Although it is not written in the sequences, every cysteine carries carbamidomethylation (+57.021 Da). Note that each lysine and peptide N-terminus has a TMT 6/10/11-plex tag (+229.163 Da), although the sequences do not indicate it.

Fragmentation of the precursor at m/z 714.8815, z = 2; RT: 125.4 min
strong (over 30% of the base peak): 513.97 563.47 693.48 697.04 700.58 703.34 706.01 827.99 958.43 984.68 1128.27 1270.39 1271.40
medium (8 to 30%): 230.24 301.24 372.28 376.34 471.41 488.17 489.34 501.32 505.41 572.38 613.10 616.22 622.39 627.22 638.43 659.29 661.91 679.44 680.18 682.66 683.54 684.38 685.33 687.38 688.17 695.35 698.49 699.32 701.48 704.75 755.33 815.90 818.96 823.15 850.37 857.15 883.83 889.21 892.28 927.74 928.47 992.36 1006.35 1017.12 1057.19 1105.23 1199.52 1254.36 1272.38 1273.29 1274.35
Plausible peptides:
1. AAVTMFSSVMR	confident, 99%
PTMs: only the fixed ones
Precursor mass error: +1.2 ppm
Explained intensity: 26%
Cleavages seen: 6 of 10
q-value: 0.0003
From protein: 17-beta-hydroxysteroid dehydrogenase type 2 (HSD17B2, P37059)
Position in protein: 237-247
Measured neutral mass: 1427.748 Da
Peak assignments:
y8 958.43
y10 1128.27
b1 301.24
b2 372.28
b3 471.41
b4 572.38
b5 703.34
b6 850.37
b5-H2O 685.33
b8-H2O 1006.35
prec-H2O²⁺ 706.01

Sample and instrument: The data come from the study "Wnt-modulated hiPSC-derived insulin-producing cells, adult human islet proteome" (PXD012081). Species sampled: Homo sapiens. The enzyme used for digestion was trypsin. Fragment spectra were generated by CID and measured on Orbitrap Fusion. Fragments were measured at unit resolution, so match them within 0.5 m/z.